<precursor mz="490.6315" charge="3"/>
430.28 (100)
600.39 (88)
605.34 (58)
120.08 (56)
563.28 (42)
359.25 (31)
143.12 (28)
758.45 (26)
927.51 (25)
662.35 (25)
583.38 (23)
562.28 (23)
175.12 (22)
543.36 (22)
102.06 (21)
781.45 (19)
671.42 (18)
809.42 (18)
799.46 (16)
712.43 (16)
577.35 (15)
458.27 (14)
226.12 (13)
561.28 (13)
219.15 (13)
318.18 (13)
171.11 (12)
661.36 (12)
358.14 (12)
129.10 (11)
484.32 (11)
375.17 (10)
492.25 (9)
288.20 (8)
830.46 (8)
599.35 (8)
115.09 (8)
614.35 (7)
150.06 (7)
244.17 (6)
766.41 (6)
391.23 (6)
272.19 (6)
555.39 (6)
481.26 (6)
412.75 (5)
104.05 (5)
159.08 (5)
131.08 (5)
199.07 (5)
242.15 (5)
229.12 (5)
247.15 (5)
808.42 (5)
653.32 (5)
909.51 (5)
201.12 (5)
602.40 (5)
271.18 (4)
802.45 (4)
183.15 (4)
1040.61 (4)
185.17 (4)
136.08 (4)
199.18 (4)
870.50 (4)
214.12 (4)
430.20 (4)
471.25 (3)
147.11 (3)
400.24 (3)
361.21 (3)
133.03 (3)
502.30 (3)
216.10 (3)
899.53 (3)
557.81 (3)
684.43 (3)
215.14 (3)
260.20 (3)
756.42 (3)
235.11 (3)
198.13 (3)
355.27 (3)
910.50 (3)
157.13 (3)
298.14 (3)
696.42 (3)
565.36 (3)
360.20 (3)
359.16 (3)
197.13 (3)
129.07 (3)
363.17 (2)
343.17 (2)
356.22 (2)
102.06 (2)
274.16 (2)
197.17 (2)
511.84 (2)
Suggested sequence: KILEVESAGLAALR
ID confidence: firm
Modifications: none
Backbone bonds with an ion: 11 of 13
Precursor neutral mass: 1468.873 Da
Residues whose order the peaks leave open: K1-L3
Peaks accounted for: 102.06 is imm E | 129.07 is internal-AG | 131.08 is internal-SA-28 | 143.12 is internal-GL-28 | 159.08 is internal-SA | 171.11 is internal-GL | 175.12 is y1 | 201.12 is internal-EV-28 | 216.10 is internal-SAG | 229.12 is internal-EV | 242.15 is internal-AGL | 271.18 is y2-17 | 272.19 is y5^2 | 288.20 is y2 | 355.27 is b3 | 359.25 is y3 | 391.23 is b7-18^2 | 400.24 is b7^2 | 430.28 is y4 | 471.25 is internal-LEVE | 484.32 is b4 | 543.36 is y5 | 555.39 is a5 | 583.38 is b5 | 600.39 is y6 | 671.42 is y7 | 684.43 is a6 | 712.43 is b6 | 758.45 is y8 | 781.45 is b7-18 | 799.46 is b7 | 870.50 is b8 | 899.53 is a9 | 909.51 is b9-18 | 910.50 is b9-17 | 927.51 is b9 | 1040.61 is b10

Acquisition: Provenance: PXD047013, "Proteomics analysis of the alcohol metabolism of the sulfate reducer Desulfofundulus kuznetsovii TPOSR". The material is from Desulfofundulus sp. TPOSR. The digest was prepared with trypsin. Which instrument and fragmentation? Orbitrap Exploris 480 and HCD.